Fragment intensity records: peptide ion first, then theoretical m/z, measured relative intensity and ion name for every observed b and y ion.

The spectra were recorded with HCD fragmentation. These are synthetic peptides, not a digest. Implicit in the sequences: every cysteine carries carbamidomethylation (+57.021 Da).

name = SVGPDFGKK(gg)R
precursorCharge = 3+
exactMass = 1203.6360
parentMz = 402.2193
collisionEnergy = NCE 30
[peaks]
175.119 | 5.00 = y1
187.108 | 12.00 = b2
244.129 | 1.00 = b3
301.690 | 2.00 = y4++
375.224 | 17.00 = y5++
417.257 | 6.00 = y2
432.738 | 8.00 = y6++
481.264 | 29.00 = y7++
509.775 | 100.00 = y8++
545.352 | 6.00 = y3
559.309 | 2.00 = y9++
602.373 | 29.00 = y4
749.442 | 21.00 = y5
864.469 | 17.00 = y6

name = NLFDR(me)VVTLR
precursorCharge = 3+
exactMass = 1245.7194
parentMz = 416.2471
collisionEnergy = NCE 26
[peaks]
175.119 | 3.00 = y1
228.134 | 3.00 = b2
288.203 | 1.00 = y2
379.256 | 8.00 = y6++
389.251 | 11.00 = y3
436.769 | 18.01 = y7++
488.319 | 4.00 = y4
510.303 | 100.00 = y8++
566.846 | 13.00 = y9++
587.388 | 1.00 = y5

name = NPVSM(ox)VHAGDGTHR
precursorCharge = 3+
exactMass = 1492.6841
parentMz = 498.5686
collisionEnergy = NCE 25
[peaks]
175.119 | 7.04 = y1
212.103 | 12.68 = b2
235.627 | 5.64 = y4++
311.171 | 11.27 = b3
312.178 | 2.82 = y2
357.170 | 2.82 = y7++
391.187 | 4.23 = b7++
398.203 | 1.41 = b4
425.699 | 15.49 = y8++
455.216 | 1.41 = b9++
470.247 | 7.04 = y4
475.234 | 28.16 = y9++
548.751 | 11.27 = y10++
585.274 | 2.82 = y5
592.267 | 100.00 = y11++
641.802 | 52.13 = y12++
642.295 | 39.44 = y6
644.307 | 1.41 = b6
690.328 | 16.90 = y13++
713.333 | 15.49 = y7
850.391 | 4.23 = y8

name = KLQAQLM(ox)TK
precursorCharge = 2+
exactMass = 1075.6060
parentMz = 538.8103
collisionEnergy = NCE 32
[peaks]
147.113 | 35.73 = y1
242.186 | 28.57 = b2
248.160 | 42.86 = y2
370.245 | 28.57 = b3
395.196 | 42.86 = y3
508.280 | 28.57 = y4
569.341 | 28.57 = b5
636.339 | 21.43 = y5
682.425 | 28.57 = b6
707.376 | 85.73 = y6
829.460 | 21.43 = b7
835.434 | 100.00 = y7
930.508 | 21.43 = b8
948.518 | 100.00 = y8

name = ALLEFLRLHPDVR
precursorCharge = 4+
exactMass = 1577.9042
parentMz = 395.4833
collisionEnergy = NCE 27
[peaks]
175.119 | 5.00 = y1
185.128 | 16.00 = b2
243.637 | 35.01 = y4++
274.187 | 100.00 = y2
312.167 | 1.00 = y5++
384.893 | 6.00 = y9+++
389.214 | 7.00 = y3
427.907 | 12.00 = y10+++
446.759 | 3.00 = y7++
465.602 | 75.98 = y11+++
486.267 | 32.01 = y4
503.301 | 18.01 = y8++
576.835 | 85.01 = y9++
623.326 | 2.00 = y5
641.357 | 91.02 = y10++
697.899 | 13.00 = y11++
736.410 | 2.00 = y6

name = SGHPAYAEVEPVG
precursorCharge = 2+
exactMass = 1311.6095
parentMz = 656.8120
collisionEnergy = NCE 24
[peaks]
175.108 | 4.00 = y2
272.160 | 100.00 = y3
282.120 | 2.00 = b3
401.203 | 6.00 = y4
407.180 | 2.00 = b8++
450.210 | 2.00 = b5
456.714 | 5.00 = b9++
521.235 | 12.00 = b10++
569.762 | 25.00 = b11++
613.273 | 4.00 = b6
619.296 | 8.00 = b12++
684.310 | 4.00 = b7
813.353 | 11.00 = b8
912.421 | 15.00 = b9
1041.464 | 83.01 = b10